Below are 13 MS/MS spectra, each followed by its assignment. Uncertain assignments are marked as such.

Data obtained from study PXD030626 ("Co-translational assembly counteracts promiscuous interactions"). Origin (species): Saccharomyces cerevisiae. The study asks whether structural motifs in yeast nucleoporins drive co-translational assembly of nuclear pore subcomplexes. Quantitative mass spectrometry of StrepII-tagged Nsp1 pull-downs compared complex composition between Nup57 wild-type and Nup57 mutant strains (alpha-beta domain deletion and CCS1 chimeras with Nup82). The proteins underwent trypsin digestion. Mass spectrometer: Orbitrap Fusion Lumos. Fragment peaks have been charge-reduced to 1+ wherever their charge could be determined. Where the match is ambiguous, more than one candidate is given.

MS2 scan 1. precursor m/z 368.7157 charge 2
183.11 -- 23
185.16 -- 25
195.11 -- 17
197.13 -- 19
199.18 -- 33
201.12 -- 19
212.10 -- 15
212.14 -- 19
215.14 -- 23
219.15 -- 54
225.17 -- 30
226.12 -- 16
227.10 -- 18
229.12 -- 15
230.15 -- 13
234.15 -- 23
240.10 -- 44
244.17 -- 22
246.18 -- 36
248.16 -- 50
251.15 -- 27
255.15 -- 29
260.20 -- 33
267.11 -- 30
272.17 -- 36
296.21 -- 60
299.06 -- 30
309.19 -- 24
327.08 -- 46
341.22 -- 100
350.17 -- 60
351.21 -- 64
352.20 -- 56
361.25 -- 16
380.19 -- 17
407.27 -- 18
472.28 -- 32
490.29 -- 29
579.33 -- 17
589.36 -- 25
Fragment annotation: nothing assigned
Suggested sequence: unassigned

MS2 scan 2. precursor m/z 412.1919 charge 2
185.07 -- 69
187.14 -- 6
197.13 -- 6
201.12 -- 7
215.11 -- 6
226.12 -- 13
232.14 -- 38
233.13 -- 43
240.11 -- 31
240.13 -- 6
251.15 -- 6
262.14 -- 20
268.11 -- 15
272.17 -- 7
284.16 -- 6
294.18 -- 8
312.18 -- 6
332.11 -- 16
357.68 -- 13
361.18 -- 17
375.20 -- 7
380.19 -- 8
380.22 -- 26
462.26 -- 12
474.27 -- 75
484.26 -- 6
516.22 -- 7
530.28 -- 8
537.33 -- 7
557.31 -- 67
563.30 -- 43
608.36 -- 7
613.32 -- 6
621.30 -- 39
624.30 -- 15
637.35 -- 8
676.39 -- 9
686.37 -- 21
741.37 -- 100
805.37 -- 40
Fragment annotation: nothing assigned
Suggested sequence: no peptide assigned

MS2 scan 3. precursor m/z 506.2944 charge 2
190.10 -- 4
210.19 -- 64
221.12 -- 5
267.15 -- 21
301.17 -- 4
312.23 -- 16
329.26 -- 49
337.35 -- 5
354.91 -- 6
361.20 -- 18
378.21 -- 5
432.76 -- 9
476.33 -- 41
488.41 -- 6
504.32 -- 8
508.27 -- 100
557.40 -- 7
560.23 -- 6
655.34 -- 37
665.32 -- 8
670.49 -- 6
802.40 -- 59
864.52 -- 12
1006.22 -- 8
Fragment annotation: nothing assigned
Suggested sequence: no reliable match

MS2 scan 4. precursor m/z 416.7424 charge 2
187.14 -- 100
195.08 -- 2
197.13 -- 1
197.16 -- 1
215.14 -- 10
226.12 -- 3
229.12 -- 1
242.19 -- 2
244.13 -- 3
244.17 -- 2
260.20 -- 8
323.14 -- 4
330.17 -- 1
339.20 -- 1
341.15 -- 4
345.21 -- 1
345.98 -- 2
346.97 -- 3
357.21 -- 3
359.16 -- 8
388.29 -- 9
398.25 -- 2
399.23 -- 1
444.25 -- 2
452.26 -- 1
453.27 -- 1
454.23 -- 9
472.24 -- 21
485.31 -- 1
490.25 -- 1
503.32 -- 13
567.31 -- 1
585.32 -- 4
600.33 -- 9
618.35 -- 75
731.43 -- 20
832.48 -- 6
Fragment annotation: y2 (260.20), y3 (388.29), y4 (503.32), y5 (618.35), y6 (731.43), b2 (215.14), b3 (330.17), y2-H2O (242.19), y4-H2O (485.31), y5-H2O (600.33), y6-H2O^2 (357.21), b2-H2O (197.13), a2 (187.14), parent (832.48), internal LD (229.12), internal DK (244.13), internal DDK (359.16), internal LDDK (472.24)
Suggested sequence: TLDDKLK - 90%
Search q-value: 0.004; Protein: Acetyl-CoA carboxylase (ACC1, Q00955)

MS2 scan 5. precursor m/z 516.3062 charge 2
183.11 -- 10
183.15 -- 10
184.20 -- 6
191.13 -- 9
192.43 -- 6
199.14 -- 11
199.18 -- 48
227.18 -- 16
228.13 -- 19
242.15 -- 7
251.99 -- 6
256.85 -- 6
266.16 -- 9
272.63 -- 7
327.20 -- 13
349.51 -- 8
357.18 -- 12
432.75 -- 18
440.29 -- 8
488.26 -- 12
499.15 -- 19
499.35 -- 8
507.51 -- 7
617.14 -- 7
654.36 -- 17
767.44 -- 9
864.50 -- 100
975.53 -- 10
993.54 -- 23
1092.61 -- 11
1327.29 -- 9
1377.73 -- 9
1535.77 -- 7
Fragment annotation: nothing assigned
Suggested sequence: no confident match

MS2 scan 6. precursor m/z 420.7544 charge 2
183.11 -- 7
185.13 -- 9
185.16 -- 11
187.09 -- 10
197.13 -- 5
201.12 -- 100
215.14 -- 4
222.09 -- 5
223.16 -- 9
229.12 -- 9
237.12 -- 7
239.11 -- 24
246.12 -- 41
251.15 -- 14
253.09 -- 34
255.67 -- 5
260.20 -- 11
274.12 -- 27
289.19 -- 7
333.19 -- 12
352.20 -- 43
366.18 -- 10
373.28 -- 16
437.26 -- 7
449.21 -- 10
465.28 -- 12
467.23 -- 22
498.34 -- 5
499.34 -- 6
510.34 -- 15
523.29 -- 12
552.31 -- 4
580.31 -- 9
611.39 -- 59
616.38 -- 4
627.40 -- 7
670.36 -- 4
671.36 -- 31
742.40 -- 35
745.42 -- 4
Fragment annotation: nothing assigned
Suggested sequence: unknown

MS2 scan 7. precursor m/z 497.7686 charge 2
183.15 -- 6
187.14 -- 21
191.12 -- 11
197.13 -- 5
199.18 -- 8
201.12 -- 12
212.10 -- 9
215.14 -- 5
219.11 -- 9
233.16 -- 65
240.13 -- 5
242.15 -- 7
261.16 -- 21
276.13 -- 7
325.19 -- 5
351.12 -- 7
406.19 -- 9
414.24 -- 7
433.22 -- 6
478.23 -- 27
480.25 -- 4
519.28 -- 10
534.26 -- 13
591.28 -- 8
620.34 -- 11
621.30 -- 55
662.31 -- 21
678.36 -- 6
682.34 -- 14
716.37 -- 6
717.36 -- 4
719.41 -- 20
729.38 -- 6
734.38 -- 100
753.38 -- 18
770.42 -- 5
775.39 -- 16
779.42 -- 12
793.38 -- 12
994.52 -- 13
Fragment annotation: y4 (433.22), y5 (534.26), y6 (621.30), y7 (734.38), b2 (261.16), y7-H2O (716.37), y7-NH3 (717.36), a2 (233.16), internal IS (201.12)
Suggested sequence: FIISTSGNR - 90%
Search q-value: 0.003; Protein: SAGA complex subunit SPT8 (SPT8, P38915)

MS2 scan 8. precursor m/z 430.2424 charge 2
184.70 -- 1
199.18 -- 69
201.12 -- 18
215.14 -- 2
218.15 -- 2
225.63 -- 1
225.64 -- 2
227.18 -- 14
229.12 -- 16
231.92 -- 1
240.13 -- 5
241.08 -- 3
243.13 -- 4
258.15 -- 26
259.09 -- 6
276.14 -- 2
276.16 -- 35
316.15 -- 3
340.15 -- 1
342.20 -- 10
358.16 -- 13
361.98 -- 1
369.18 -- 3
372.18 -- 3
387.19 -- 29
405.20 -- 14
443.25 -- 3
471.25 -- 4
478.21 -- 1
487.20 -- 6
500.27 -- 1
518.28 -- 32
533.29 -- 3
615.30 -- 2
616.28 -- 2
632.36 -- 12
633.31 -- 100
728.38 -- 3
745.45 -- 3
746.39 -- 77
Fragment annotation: y2 (276.16), y3 (405.20), y4 (518.28), y5 (633.31), y6 (746.39), b2 (227.18), b3 (342.20), y2-H2O (258.15), y3-H2O (387.19), y4-H2O (500.27), y5-H2O (615.30), y5-NH3 (616.28), y6-H2O (728.38), a2 (199.18), internal LD-CO (201.12), internal IE-CO (215.14), internal LD (229.12), internal EE-H2O (241.08), internal IE (243.13), internal EE (259.09), internal DIE-H2O (340.15), internal DIE (358.16), internal IEE (372.18), internal LDIE (471.25), internal DIEE (487.20)
Suggested sequence: ILDIEEK - 50% / LIDIEEK - 40%
The I/L forms fit the peaks equally well.

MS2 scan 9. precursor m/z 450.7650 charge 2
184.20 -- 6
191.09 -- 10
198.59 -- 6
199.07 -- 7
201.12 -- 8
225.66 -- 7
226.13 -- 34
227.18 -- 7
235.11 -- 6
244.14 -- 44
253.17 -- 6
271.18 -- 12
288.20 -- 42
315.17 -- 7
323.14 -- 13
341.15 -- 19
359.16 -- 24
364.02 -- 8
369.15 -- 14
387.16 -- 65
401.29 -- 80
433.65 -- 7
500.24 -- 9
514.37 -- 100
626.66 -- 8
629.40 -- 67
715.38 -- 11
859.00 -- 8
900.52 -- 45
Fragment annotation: nothing assigned
Suggested sequence: none found

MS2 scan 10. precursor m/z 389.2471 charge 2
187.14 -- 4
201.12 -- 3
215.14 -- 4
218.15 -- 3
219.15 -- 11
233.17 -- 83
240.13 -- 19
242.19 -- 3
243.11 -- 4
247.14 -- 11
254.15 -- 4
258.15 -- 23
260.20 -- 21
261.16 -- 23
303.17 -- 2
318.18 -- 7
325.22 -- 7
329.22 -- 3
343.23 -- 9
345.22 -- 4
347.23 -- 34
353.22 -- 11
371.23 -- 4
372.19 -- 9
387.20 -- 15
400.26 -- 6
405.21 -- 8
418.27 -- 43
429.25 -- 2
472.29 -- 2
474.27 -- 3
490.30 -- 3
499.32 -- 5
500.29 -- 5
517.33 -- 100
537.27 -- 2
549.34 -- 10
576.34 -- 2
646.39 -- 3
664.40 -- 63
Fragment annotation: y2 (260.20), y3 (347.23), y4 (418.27), y5 (517.33), y6 (664.40), b2 (261.16), y2-H2O (242.19), y3-H2O (329.22), y4-H2O (400.26), y4-NH3^2 (201.12), y5-H2O (499.32), y6-H2O (646.39), b5-H2O (500.29), a2 (233.17), internal FV-CO (219.15), internal VAS-H2O (240.13), internal FV (247.14), internal VAS (258.15), internal FVA (318.18), internal VASI (371.23), internal FVAS (405.21)
Suggested sequence: LFVASIK - 95%
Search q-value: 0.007; Protein: Protein SSD1 (SSD1, P24276)

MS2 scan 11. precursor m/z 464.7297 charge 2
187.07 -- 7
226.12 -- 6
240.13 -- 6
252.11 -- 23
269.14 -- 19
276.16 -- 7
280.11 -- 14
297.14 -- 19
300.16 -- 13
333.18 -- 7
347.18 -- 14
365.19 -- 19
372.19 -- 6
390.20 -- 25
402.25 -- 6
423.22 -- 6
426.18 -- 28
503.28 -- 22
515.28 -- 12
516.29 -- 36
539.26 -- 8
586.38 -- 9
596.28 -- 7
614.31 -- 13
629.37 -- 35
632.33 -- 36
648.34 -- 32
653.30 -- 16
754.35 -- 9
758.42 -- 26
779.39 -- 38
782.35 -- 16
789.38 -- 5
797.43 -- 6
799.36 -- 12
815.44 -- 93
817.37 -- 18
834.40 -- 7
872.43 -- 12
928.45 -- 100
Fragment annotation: nothing assigned
Suggested sequence: no reliable match

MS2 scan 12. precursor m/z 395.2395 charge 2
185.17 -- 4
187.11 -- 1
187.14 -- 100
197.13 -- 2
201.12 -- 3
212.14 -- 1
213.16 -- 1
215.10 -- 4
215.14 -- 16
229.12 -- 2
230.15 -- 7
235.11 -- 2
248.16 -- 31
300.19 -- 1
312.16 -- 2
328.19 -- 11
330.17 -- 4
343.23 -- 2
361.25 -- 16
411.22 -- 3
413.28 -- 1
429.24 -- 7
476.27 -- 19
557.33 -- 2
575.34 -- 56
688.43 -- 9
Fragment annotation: y2 (248.16), y3 (361.25), y4 (476.27), y5 (575.34), y6 (688.43), b2 (215.14), b4 (429.24), y2-H2O (230.15), y3-H2O (343.23), y5-H2O (557.33), b2-H2O (197.13), b4-H2O (411.22), a2 (187.14), internal LV-CO (185.17), internal VD-CO (187.11), internal DI-CO (201.12), internal LV (213.16), internal VD (215.10), internal DI (229.12), internal DIT-H2O (312.16), internal LVD (328.19), internal DIT (330.17)
Suggested sequence: TLVDITK - 85% / TIVDLTK - 10%
The I/L forms fit the peaks equally well.
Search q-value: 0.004

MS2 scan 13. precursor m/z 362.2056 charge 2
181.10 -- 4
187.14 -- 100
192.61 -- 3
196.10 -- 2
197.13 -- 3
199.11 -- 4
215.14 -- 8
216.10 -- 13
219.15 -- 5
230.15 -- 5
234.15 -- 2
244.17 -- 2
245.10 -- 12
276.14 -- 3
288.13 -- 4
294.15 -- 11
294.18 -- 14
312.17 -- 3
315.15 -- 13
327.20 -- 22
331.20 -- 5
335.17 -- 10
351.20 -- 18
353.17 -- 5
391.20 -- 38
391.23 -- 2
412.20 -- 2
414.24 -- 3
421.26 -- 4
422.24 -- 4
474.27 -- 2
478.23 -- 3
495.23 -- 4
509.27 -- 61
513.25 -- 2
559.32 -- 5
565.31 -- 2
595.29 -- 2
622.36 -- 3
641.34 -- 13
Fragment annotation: y2 (294.18), y3 (351.20), y4 (422.24), y5 (509.27), y6 (622.36), b2 (215.14), b2-H2O (197.13), a2 (187.14), internal SAG (216.10), internal AGF (276.14)
Suggested sequence: TISAGFK - 90%
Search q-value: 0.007; Protein: Dimethyladenosine transferase (DIM1, P41819)